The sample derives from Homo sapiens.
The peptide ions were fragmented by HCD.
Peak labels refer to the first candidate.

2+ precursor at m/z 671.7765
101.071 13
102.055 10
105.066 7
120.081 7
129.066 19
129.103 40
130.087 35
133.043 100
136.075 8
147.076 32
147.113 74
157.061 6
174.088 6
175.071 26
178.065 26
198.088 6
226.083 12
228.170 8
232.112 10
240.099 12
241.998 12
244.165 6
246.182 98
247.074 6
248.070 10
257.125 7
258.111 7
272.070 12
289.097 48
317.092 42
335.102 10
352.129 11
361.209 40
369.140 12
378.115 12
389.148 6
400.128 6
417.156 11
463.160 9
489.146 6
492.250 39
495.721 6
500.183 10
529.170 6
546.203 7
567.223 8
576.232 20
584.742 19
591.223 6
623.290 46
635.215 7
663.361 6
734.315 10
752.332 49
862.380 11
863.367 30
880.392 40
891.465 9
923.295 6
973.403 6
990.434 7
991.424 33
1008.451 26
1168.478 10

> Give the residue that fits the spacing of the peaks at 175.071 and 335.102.
Spacing 160.031 -> cysteine (C) with carbamidomethylation, residue mass 160.031.

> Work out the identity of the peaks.
147.113 y1 +K | 246.182 y2 +V | 361.209 y3 +D | 492.250 y4 +M | 623.290 y5 +M | 752.332 y6 +E | 880.392 y7 +Q | 1008.451 y8 +Q | 1168.478 y9 +C[+57.0215] | 584.742 y9(2+) | 175.071 b2 +SS | 335.102 b3 +C[+57.0215] | 463.160 b4 +Q | 591.223 b5 +Q | 129.103 y1-H2O | 130.087 y1-NH3 | 228.170 y2-H2O | 734.315 y6-H2O | 862.380 y7-H2O | 863.367 y7-NH3 | 990.434 y8-H2O | 991.424 y8-NH3 | 495.721 y8-H2O(2+) | 576.232 y9-NH3(2+) | 157.061 b2-H2O | 317.092 b3-H2O | 147.076 a2 | 240.099 internal QE-H2O | 247.074 internal MD | 248.070 internal SC[+57.0215] | 257.125 internal QQ | 258.111 internal QE | 289.097 internal C[+57.0215]Q | 378.115 internal MMD | 389.148 internal QEM | 417.156 internal C[+57.0215]QQ | 101.071 Q immonium | 102.055 E immonium | 133.043 C(cam) immonium

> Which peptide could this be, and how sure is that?
SSC[+57.0215]QQEMMDVK
Reliability: 0.99

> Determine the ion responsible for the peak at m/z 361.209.
The annotation at m/z 361.209 is y3, which stands for the last 3 residues (DVK), charge 1+.

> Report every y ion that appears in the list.
y1, y2, y3, y4, y5, y6, y7, y8 and y9.

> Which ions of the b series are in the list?
b2, b3, b4 and b5.